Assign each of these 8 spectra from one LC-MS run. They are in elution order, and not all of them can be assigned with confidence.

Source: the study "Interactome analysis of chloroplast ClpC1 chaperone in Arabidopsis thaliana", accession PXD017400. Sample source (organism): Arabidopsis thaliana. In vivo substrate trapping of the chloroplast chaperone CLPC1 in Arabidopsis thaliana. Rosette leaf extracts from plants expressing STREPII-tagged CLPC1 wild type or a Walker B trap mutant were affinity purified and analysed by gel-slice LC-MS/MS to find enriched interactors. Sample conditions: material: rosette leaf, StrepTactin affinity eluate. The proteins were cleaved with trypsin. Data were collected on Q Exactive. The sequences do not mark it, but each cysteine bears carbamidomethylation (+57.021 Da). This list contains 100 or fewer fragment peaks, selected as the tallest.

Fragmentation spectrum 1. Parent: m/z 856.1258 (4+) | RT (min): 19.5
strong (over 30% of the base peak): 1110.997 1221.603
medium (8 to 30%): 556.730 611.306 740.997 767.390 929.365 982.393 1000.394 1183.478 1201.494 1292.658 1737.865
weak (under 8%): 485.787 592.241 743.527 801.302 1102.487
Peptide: IGEHM[Oxidation]SGGSGGGSAPGGGSEGGSDQAPEAEYEEVKK [low]
Peaks accounted for: b13-H2O^2 556.730 | b14-H2O^2 592.241 | y10^2 611.306 | y22^3 740.997 | b10 929.365 | y22-NH3^2 1102.487 | y22^2 1110.997 | b14-H2O 1183.478 | b14 1201.494 | y10 1221.603 | y11 1292.658

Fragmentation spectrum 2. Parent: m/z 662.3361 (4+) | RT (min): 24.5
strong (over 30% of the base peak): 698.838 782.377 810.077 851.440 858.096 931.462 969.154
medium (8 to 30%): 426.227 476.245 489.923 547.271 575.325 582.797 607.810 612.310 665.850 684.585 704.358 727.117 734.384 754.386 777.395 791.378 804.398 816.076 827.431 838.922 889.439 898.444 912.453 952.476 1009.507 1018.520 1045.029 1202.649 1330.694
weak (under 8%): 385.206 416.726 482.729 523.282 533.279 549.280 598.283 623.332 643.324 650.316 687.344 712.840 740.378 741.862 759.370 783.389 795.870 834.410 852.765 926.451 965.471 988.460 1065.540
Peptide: SLVAYHEVGHAVCGTLTPGHDAVQK [fairly high]
Modifications: only the fixed ones; Calculated monoisotopic mass: 2645.3020 Da; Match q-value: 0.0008
Peaks accounted for: y8^2 426.227 | y10^2 533.279 | b10^2 547.271 | b11^2 582.797 | y23^4 612.310 | b12-H2O^2 623.332 | y14^2 741.862 | y7 754.386 | y21^3 759.370 | y15^2 777.395 | b7-H2O 782.377 | b15^2 791.378 | y23^3 816.076 | y8-NH3 834.410 | b16-H2O^2 838.922 | y8 851.440 | b17-H2O^2 889.439 | b17^2 898.444 | y9 952.476

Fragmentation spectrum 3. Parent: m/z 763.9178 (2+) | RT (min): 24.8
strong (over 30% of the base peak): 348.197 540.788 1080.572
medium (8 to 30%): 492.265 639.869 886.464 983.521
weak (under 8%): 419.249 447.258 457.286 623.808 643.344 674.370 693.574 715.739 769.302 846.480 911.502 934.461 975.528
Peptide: YLAVPPPDTVQQAK [fairly high]
Modifications: none; Calculated monoisotopic mass: 1525.8140 Da; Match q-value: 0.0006
Peaks accounted for: b3 348.197 | b4 447.258 | y9^2 492.265 | y10^2 540.788 | y8 886.464 | y9 983.521 | y10 1080.572

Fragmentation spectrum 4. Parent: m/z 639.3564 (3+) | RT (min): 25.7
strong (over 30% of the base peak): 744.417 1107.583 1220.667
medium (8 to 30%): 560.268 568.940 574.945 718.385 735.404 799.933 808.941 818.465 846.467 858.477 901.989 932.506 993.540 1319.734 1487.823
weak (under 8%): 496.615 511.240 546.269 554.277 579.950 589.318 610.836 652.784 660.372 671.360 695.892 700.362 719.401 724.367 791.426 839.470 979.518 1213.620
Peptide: ISVEPAVLNFKEANEKK [high]
Modifications: none; Calculated monoisotopic mass: 1915.0415 Da; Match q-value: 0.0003
Peaks accounted for: y10^2 610.836 | y11^2 660.372 | y12^2 695.892 | y6-H2O 700.362 | y13-H2O^2 735.404 | y13^2 744.417 | y14-H2O^2 799.933 | y14^2 808.941 | y7 846.467 | y15^2 858.477 | y16^2 901.989 | y8 993.540 | y9 1107.583 | y10 1220.667 | y11 1319.734 | y13 1487.823

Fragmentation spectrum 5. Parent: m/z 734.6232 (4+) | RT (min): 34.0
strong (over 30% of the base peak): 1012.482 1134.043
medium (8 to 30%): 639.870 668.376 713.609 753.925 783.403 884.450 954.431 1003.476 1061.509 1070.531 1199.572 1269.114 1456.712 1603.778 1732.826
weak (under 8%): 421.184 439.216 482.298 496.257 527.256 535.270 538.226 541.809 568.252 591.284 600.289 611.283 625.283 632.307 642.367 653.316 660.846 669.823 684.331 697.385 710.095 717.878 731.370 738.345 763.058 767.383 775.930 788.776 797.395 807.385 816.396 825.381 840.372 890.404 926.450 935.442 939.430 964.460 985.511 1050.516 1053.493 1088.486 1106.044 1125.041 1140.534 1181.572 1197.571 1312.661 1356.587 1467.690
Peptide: SVVLGGGVGSVPGHEFGSIEWTDGEHVVK [fairly high]
Modifications: none; Calculated monoisotopic mass: 2934.4512 Da; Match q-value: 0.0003
Peaks accounted for: PGHE internal 421.184 | y9-NH3^2 527.256 | y14^3 535.270 | PGHEF internal 568.252 | y10-H2O^2 591.284 | y10^2 600.289 | y6 668.376 | y7 783.403 | y8 884.450 | y16^2 935.442 | y18-H2O^2 1003.476 | y18^2 1012.482 | y9 1070.531 | y21-H2O^2 1125.041 | y21^2 1134.043 | y10-H2O 1181.572 | y10 1199.572 | y25^2 1269.114 | y11 1312.661 | y13 1456.712 | y14 1603.778 | y15 1732.826

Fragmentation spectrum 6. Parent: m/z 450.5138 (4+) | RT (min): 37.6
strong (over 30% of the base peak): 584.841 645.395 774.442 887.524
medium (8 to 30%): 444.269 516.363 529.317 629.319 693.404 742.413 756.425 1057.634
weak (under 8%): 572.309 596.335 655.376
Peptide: GIDKTVQGLIEELQKK [fairly high]
Modifications: none; Calculated monoisotopic mass: 1798.0200 Da; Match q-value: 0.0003
Peaks accounted for: y7^2 444.269 | y9^2 529.317 | y10-NH3^2 584.841 | b6-H2O 596.335 | y5 645.395 | y12^2 693.404 | b7 742.413 | y6-H2O 756.425 | y6 774.442 | y7 887.524 | y9 1057.634

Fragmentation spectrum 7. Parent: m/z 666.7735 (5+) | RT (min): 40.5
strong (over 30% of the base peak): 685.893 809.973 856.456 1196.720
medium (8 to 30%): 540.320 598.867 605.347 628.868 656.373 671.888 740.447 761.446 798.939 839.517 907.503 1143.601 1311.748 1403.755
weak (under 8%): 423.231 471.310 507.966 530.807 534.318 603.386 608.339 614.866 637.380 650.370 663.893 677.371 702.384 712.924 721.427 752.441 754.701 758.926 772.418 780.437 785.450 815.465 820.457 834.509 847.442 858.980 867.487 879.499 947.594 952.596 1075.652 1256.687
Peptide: VRVPFSAFRPVNPEDPPLDPFLVHTLTIR [fairly high]
Modifications: none; Calculated monoisotopic mass: 3328.8085 Da; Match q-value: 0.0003
Peaks accounted for: y13^3 507.966 | b9^2 530.807 | y14^3 540.320 | y10^2 598.867 | y5 603.386 | b11^2 628.868 | y11^2 656.373 | b12-NH3^2 677.371 | b12^2 685.893 | y12^2 712.924 | y6 740.447 | y13-H2O^2 752.441 | y13^2 761.446 | b14^2 798.939 | y14^2 809.973 | y7 839.517 | b15-H2O^2 847.442 | b15^2 856.456 | y15-NH3^2 858.980 | y15^2 867.487 | y8 952.596 | y10 1196.720 | y11 1311.748

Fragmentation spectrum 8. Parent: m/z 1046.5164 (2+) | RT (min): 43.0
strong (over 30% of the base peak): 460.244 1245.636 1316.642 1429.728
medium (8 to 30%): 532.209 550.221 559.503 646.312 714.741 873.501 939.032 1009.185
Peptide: FGEDTIIANLDTGVWPESK [fairly high]
Modifications: none; Calculated monoisotopic mass: 2091.0161 Da; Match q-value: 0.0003
Peaks accounted for: y4 460.244 | b5-H2O 532.209 | b5 550.221 | y5 646.312 | y11 1245.636 | y12 1316.642 | y13 1429.728